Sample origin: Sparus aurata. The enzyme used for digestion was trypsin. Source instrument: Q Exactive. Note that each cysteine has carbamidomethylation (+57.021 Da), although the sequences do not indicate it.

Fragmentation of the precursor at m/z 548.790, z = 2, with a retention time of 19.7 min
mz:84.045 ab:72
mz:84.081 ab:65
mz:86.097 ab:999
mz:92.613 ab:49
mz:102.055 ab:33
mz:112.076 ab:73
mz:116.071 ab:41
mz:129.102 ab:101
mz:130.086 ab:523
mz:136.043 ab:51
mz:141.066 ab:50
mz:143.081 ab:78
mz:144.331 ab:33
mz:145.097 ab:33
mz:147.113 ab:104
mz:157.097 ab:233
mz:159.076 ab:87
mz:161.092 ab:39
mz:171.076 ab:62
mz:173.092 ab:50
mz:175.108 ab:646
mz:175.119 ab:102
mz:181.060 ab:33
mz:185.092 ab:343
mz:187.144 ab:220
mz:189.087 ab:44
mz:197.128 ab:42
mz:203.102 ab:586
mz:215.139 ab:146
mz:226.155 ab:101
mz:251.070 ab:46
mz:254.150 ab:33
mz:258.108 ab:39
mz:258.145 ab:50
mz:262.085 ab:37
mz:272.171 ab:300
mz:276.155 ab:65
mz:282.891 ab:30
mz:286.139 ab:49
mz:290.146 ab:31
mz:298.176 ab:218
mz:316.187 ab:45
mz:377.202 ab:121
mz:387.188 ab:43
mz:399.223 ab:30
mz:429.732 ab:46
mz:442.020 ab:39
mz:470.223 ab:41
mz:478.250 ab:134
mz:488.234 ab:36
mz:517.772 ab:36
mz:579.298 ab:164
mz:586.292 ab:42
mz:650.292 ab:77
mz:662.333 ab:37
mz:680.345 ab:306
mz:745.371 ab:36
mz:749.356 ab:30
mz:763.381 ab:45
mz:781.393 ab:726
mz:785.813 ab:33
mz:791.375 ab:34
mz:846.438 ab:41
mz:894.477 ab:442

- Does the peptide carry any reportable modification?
  No.

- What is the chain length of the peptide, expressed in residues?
  10 residues.

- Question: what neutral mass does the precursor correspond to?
  Take the m/z, subtract 1.00728, multiply what remains by 2, and you get 1095.565 Da.

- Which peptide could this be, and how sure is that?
  TTITTTTTEK (prob. 99%)

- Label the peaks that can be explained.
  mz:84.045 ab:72 imm E-H2O
mz:84.081 ab:65 imm K-NH3
mz:86.097 ab:999 imm L/I
mz:92.613 ab:49 ?
mz:102.055 ab:33 imm E
mz:112.076 ab:73 ?
mz:116.071 ab:41 ?
mz:129.102 ab:101 y1-H2O
mz:130.086 ab:523 y1-NH3
mz:136.043 ab:51 ?
mz:141.066 ab:50 ?
mz:143.081 ab:78 ?
mz:144.331 ab:33 ?
mz:145.097 ab:33 ?
mz:147.113 ab:104 y1
mz:157.097 ab:233 ?
mz:159.076 ab:87 ?
mz:161.092 ab:39 ?
mz:171.076 ab:62 ?
mz:173.092 ab:50 ?
mz:175.108 ab:646 a2
mz:175.119 ab:102 ?
mz:181.060 ab:33 ?
mz:185.092 ab:343 b2-H2O
mz:187.144 ab:220 int TI-CO
mz:189.087 ab:44 ?
mz:197.128 ab:42 int TI-H2O
mz:203.102 ab:586 b2
mz:215.139 ab:146 int TI
mz:226.155 ab:101 ?
mz:251.070 ab:46 ?
mz:254.150 ab:33 ?
mz:258.108 ab:39 ?
mz:258.145 ab:50 y2-H2O
mz:262.085 ab:37 ?
mz:272.171 ab:300 ?
mz:276.155 ab:65 y2
mz:282.891 ab:30 ?
mz:286.139 ab:49 ?
mz:290.146 ab:31 ?
mz:298.176 ab:218 b3-H2O
mz:316.187 ab:45 b3
mz:377.202 ab:121 y3
mz:387.188 ab:43 ?
mz:399.223 ab:30 b4-H2O
mz:429.732 ab:46 ?
mz:442.020 ab:39 ?
mz:470.223 ab:41 ?
mz:478.250 ab:134 y4
mz:488.234 ab:36 ?
mz:517.772 ab:36 ?
mz:579.298 ab:164 y5
mz:586.292 ab:42 ?
mz:650.292 ab:77 ?
mz:662.333 ab:37 y6-H2O
mz:680.345 ab:306 y6
mz:745.371 ab:36 ?
mz:749.356 ab:30 ?
mz:763.381 ab:45 y7-H2O
mz:781.393 ab:726 y7
mz:785.813 ab:33 ?
mz:791.375 ab:34 ?
mz:846.438 ab:41 ?
mz:894.477 ab:442 y8